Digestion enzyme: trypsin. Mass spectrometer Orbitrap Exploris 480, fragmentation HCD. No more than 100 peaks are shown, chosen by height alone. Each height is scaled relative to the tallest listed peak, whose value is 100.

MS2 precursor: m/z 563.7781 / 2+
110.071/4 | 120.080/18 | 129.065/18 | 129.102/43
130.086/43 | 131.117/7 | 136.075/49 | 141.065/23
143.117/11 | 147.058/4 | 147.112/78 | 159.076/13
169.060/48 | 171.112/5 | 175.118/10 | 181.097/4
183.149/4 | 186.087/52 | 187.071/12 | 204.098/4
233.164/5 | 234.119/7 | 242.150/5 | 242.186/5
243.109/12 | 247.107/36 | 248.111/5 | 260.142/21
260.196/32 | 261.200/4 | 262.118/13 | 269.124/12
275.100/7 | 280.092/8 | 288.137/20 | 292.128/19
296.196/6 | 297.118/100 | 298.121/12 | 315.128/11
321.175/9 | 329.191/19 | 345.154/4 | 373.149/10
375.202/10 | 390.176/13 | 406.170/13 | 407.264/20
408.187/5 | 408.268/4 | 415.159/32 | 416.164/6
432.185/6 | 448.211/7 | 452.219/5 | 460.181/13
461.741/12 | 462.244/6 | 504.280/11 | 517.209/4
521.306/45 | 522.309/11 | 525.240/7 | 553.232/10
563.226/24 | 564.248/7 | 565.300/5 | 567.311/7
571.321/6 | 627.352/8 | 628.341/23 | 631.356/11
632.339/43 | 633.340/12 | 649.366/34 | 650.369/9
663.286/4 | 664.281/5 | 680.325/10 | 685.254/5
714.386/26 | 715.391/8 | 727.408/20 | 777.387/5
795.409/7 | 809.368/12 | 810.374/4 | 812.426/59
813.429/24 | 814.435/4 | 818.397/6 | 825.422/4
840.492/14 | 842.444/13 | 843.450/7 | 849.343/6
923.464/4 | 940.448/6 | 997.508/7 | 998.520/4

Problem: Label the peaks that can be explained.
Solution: 120.080 immonium F, 129.102 y1-H2O, 130.086 y1-NH3, 136.075 immonium Y, 147.112 y1, 159.076 a2, 169.060 b2-H2O, 186.087 internal GQ, 187.071 b2, 242.186 y2-H2O, 243.109 internal QN, 260.196 y2, 261.200 y2 isotope, 262.118 internal NF, 292.128 internal QY, 297.118 b3-H2O, 298.121 b3-H2O isotope, 315.128 b3, 375.202 internal NFL, 390.176 internal QNF, 406.170 internal YQN, 407.264 y3, 408.268 y3 isotope, 460.181 b4-H2O, 504.280 y4-NH3, 521.306 y4, 522.309 y4 isotope, 632.339 y5-NH3, 633.340 y5-NH3 isotope, 649.366 y5, 650.369 y5 isotope, 795.409 y6-NH3, 812.426 y6, 813.429 y6 isotope, 814.435 y6 2nd isotope, 849.343 b7-H2O, 923.464 y7-NH3, 997.508 y8, 998.520 y8 isotope

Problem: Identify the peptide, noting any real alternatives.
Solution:
* EGQYQNFLK	0.99

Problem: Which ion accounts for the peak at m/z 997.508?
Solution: m/z 997.508 is labelled y8, which refers to the last 8 residues (GQYQNFLK), charge 1+.

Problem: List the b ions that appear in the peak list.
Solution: b2 and b3.